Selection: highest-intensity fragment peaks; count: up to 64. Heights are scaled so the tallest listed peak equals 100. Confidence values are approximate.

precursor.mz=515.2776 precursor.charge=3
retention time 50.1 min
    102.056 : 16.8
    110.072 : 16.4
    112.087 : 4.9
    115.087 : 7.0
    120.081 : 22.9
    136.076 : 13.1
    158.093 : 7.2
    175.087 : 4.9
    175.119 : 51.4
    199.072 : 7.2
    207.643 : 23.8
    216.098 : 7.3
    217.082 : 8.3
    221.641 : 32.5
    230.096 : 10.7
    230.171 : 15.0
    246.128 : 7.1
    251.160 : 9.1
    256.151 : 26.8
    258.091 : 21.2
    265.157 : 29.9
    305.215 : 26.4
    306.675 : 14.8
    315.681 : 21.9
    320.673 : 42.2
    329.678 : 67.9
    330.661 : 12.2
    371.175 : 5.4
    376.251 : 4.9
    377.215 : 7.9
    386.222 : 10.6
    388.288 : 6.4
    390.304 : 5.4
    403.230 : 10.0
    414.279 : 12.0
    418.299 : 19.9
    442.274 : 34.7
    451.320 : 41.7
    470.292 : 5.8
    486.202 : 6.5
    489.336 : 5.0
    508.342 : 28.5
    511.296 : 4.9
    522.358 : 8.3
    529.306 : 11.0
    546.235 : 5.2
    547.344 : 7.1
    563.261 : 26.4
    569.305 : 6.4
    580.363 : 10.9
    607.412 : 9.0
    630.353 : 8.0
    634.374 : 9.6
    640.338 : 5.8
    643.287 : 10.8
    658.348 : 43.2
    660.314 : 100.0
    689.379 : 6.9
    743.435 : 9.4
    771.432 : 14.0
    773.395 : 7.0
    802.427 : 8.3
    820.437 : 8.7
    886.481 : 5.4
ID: (tmtpro)-HSEIIPC(cam)LDR (prob. 65%); alternatively (tmtpro)-HSELIPC(cam)LDR (prob. 35%)
Peaks accounted for for the leading candidate: 175.119 y1+ | 403.230 y3+ | 563.261 y4+ | 660.314 y5+ | 330.661 y5++ | 773.395 y6+ | 886.481 y7+ | 442.274 b1+ | 221.641 b1++ | 529.306 b2+ | 265.157 b2++ | 658.348 b3+ | 329.678 b3++ | 771.432 b4+ | 386.222 b4++ | 158.093 y1-NH3+ | 546.235 y4-NH3+ | 643.287 y5-NH3+ | 511.296 b2-H2O+ | 256.151 b2-H2O++ | 640.338 b3-H2O+ | 320.673 b3-H2O++ | 377.215 b4-H2O++ | 414.279 a1+ | 630.353 a3+ | 743.435 a4+ | 199.072 internal-SE-H2O | 217.082 internal-SE | 230.096 internal-PC(cam)-CO | 258.091 internal-PC(cam) | 371.175 internal-IPC(cam) | 486.202 internal-PC(cam)LD | 102.056 imm(E) | 110.072 imm(H) | 112.087 imm(R-NH3) | 305.215 intact tag

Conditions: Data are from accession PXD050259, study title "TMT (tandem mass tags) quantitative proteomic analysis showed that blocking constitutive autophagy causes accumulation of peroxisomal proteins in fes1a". The sample under study is from Arabidopsis thaliana. Sample details: material: seedlings; medium: MS solid medium. The protease here was trypsin. How were the spectra acquired? On Q Exactive HF, using HCD.